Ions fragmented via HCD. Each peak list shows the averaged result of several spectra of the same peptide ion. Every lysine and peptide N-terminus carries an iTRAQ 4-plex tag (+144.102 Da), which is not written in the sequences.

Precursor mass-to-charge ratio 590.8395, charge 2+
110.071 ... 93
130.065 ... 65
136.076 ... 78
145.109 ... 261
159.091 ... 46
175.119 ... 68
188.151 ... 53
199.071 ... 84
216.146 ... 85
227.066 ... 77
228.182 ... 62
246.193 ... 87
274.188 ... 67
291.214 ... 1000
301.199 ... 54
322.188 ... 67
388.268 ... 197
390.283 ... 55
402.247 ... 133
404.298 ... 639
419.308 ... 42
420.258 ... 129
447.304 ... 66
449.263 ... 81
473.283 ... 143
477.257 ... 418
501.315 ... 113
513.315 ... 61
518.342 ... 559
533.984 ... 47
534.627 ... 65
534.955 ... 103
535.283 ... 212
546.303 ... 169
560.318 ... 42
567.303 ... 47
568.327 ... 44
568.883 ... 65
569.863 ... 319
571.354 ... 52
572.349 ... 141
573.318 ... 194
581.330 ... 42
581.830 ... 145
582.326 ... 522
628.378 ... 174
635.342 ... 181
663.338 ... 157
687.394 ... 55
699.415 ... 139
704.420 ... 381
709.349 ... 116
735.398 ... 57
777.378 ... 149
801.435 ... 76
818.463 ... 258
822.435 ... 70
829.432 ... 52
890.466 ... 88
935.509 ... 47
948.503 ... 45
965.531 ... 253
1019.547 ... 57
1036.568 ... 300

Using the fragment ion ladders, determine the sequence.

Precursor record: m/z 590.8395 | charge 2+ | neutral mass 1179.664 Da.

y-ion ladder, read starting at the C-terminus, from H2O plus a proton (19.018):
y1 291.214: +272.196 = K(+144.10)
y2 404.298: +113.084 = L/I
y3 518.342: +114.044 = N
y4 704.420: +186.078 = W
y5 818.463: +114.043 = N
y6 965.531: +147.068 = F
Final y -> MH+: 215.14 = A with the terminal +144.10

b series (read from the N-terminus; start 1.007, a proton):
b1 216.146: +215.139 = A with the terminal +144.10
b3 477.257: +261.111 = a gap, perhaps F + N
b4 663.338: +186.081 = W
b5 777.378: +114.040 = N
b6 890.466: +113.088 = L/I
Subtracting water and the last b ion from MH+: 272.20 = K(+144.10)

Matched peptide: AFNWNLK. Calculated mass: 1179.664 Da. Caveat: nothing in these steps tells L from I.

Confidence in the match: very strong
Ion assignments:
145.109: cleaved tag
159.091: immonium W
188.151: a1
216.146: b1
274.188: y1-NH3
291.214: y1
404.298: y2
449.263: a3
477.257: b3
501.315: y3-NH3
518.342: y3
581.830: precursor-H2O++
582.326: precursor-NH3++
635.342: a4
663.338: b4
687.394: y4-NH3
704.420: y4
777.378: b5
801.435: y5-NH3
818.463: y5
890.466: b6
948.503: y6-NH3
965.531: y6